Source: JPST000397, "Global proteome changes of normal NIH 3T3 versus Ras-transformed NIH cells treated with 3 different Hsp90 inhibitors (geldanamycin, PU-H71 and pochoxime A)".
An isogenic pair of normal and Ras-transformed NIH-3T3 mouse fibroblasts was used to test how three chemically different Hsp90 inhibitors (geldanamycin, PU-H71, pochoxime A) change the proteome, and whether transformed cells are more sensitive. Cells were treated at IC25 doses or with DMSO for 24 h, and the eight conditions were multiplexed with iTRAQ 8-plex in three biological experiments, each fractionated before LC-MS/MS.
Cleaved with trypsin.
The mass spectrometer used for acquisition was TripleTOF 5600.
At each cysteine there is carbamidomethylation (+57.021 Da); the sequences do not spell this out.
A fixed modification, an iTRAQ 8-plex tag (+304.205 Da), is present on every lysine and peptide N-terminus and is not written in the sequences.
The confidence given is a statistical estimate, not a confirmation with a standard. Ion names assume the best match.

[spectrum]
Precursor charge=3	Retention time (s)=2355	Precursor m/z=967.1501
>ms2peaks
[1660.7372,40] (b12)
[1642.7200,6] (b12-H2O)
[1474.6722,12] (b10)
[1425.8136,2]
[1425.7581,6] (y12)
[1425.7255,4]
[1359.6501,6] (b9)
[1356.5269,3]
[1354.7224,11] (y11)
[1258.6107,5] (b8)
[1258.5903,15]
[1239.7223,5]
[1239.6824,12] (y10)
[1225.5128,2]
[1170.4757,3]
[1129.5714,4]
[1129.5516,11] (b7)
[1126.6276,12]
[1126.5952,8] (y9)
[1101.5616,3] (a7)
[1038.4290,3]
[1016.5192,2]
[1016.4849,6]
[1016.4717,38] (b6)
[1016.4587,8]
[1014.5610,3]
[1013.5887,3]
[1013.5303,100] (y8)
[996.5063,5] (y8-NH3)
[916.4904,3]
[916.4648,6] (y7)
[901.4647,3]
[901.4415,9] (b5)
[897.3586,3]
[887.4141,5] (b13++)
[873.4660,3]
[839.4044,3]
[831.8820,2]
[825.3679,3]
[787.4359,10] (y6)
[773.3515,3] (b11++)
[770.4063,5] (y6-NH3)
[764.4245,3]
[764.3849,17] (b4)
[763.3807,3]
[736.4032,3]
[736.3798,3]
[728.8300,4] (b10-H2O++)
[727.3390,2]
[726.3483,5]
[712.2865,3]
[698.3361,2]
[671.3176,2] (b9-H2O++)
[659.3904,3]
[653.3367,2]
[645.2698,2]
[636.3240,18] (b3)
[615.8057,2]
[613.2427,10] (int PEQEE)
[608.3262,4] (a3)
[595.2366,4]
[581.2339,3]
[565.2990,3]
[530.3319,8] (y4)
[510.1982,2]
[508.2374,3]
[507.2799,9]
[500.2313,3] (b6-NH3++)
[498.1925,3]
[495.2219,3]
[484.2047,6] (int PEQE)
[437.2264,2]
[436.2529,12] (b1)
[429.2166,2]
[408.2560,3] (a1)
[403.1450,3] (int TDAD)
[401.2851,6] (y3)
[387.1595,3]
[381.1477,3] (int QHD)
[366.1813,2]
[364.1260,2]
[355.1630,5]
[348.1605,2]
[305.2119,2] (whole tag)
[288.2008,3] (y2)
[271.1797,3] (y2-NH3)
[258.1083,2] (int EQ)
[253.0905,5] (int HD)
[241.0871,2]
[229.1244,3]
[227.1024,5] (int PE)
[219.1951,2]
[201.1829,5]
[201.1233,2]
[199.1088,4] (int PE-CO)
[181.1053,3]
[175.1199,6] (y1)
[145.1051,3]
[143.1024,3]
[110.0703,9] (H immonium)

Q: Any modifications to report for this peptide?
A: No, nothing to report.

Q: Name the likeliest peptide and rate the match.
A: MAEQHDLETDADLLPEQEEIIR
Confidence: very high, 99%

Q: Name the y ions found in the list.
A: y1, y2, y3, y4, y6, y7, y8, y9, y10, y11 and y12.

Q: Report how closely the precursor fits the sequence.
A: Using the theoretical m/z of 967.1481, one obtains an error of +2.1 ppm.

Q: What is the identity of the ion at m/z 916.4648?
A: The ion at m/z 916.4648 is y7, corresponding to the last 7 residues (EQEEIIR), charge 1+.